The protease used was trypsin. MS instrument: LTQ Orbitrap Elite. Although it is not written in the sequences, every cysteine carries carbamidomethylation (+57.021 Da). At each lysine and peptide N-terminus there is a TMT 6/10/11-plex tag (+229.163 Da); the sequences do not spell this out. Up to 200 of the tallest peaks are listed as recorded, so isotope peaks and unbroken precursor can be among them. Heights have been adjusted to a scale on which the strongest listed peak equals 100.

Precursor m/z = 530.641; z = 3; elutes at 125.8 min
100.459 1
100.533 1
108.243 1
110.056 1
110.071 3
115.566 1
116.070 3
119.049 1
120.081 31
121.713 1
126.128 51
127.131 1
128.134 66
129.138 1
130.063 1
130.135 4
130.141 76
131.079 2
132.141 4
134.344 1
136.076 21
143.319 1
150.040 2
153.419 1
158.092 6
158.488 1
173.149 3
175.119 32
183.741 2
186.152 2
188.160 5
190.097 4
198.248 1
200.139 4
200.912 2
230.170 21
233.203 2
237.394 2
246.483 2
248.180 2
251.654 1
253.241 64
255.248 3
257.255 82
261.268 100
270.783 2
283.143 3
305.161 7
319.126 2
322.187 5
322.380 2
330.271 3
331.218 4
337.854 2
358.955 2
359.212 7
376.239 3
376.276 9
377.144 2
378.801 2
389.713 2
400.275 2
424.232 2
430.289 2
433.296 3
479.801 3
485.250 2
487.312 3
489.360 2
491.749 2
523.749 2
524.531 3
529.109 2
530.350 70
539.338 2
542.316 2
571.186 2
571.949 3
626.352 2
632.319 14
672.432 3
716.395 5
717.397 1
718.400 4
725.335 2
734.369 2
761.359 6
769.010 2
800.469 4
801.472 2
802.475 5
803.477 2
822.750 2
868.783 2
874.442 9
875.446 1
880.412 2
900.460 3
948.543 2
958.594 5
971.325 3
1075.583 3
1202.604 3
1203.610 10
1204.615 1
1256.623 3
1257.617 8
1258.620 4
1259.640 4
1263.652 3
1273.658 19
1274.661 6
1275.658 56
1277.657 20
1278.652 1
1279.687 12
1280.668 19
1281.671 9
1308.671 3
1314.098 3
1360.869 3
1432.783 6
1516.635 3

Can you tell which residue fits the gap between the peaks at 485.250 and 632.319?
The interval measures 147.069 and matches phenylalanine (F), residue mass 147.068.

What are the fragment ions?
175.119: y1
322.187: y2
485.250: y3
632.319: y4
761.359: y5
874.442: y6
359.212: b1
958.594: b4
479.801: b4²⁺
158.092: y1-NH3
305.161: y2-NH3
626.352: b6-NH3²⁺
331.218: a1
120.081: Imm-F
136.076: Imm-Y
230.170: cleaved tag
126.128: tag reporter
127.131: tag reporter
128.134: tag reporter
129.138: tag reporter
130.135: tag reporter
130.141: tag reporter
875.446: y6 iso1

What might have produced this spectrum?
EKLEFYFR - very strong, 99%

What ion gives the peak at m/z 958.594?
Identity of m/z 958.594: b4 - the first 4 residues (EKLE), charge 1+.